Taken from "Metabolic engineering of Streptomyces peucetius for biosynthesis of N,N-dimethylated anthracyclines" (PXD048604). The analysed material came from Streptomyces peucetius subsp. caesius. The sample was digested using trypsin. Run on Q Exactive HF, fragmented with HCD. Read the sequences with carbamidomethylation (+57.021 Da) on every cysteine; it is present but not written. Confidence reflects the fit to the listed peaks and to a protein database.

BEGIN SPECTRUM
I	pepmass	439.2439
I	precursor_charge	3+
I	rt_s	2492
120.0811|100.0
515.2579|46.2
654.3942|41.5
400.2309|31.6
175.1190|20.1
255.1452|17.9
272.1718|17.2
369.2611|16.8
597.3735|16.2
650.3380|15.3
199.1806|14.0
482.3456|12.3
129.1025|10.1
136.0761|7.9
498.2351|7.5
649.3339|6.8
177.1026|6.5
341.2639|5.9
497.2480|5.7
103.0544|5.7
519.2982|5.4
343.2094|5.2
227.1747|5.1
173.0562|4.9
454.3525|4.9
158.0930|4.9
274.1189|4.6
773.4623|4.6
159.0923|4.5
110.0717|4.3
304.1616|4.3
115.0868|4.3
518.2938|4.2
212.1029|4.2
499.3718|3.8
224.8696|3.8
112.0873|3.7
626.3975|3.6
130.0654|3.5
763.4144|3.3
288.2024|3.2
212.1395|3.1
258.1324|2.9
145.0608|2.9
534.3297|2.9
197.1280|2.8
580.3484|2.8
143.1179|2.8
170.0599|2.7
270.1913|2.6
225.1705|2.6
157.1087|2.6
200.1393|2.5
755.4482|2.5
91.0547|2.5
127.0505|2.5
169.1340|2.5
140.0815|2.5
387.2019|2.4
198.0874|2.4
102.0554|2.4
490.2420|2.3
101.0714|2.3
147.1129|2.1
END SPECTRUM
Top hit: RLVLDGFN[+0.9840]GAPR
Confidence: secure
Modifications: deamidation on N8
Elemental formula: C58H94N18O17
Monoisotopic mass: 1314.7044 Da
Precursor mass error: +4.1 ppm
Bond coverage: 10 of 11
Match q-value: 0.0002
Stretches of unproven order: R1-L2
Interpreted peaks: 120.0811: F immonium | 515.2579: y5 | 654.3942: b6 | 400.2309: y4 | 175.1190: y1 | 255.1452: y2-NH3 | 272.1718: y2 | 369.2611: b3 | 597.3735: b5 | 482.3456: b4 | 498.2351: y5-NH3 | 341.2639: a3 | 343.2094: y3 | 173.0562: DG internal | 454.3525: a4 | 158.0930: y1-NH3 | 112.0873: R-NH3 immonium | 626.3975: a6 | 258.1324: y5++ | 145.0608: DG-CO internal | 580.3484: b5-NH3 | 270.1913: b2 | 157.1087: y1-H2O